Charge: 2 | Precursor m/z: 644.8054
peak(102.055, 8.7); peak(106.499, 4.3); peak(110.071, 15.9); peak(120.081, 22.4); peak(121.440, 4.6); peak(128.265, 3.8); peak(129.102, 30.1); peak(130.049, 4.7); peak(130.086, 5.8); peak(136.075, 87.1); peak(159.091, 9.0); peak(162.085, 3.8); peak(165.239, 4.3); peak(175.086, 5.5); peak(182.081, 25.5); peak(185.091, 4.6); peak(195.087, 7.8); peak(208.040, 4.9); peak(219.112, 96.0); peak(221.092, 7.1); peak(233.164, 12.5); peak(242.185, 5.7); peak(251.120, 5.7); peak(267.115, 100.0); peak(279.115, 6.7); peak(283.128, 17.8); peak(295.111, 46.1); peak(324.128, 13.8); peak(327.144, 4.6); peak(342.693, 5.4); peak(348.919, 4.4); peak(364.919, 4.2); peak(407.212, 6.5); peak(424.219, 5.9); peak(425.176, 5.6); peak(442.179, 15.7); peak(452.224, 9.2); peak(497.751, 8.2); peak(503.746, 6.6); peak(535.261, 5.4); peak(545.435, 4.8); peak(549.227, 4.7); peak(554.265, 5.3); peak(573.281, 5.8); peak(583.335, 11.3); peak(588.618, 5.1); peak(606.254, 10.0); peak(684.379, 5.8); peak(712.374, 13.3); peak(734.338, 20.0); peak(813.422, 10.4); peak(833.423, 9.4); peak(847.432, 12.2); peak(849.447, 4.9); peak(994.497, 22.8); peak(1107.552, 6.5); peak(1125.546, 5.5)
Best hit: YMFLKGHETY - near certain, 99%
Modified residues: none
Error: +0.4 ppm
Matched intensity: 62%
Measured neutral mass: 1287.596 Da
Residues whose order the peaks leave open: H7-E8
Labelled peaks: Imm-E 102.055, Imm-H 110.071, Imm-F 120.081, Imm-Y 136.075, y1 182.081, int(GH) 195.087, int(LK) 242.185, int(MF-CO) 251.120, a2 267.115, int(MF) 279.115, y2 283.128, b2 295.111, int(GHE) 324.128, y7²⁺ 424.219, int(GHET) 425.176, b3 442.179, int(KGHE) 452.224, y8²⁺ 497.751, b8²⁺ 503.746, y4 549.227, b9²⁺ 554.265, y5 606.254, y6 734.338, y7 847.432, y8 994.497, b9 1107.552, y9 1125.546

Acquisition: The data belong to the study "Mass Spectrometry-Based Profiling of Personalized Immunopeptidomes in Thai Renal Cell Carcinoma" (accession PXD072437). Sample: Homo sapiens. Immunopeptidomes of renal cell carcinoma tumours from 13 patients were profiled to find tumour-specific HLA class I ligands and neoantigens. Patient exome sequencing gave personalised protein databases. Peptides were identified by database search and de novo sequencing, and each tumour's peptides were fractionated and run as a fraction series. Sample conditions: material: kidney tumour tissue; clinical group: renal cell carcinoma; extract: HLA class I immunopeptides (W6/32 immunoprecipitation); fraction: 3. These are peptides measured without any protease digest. Analysis was carried out on Q Exactive HF.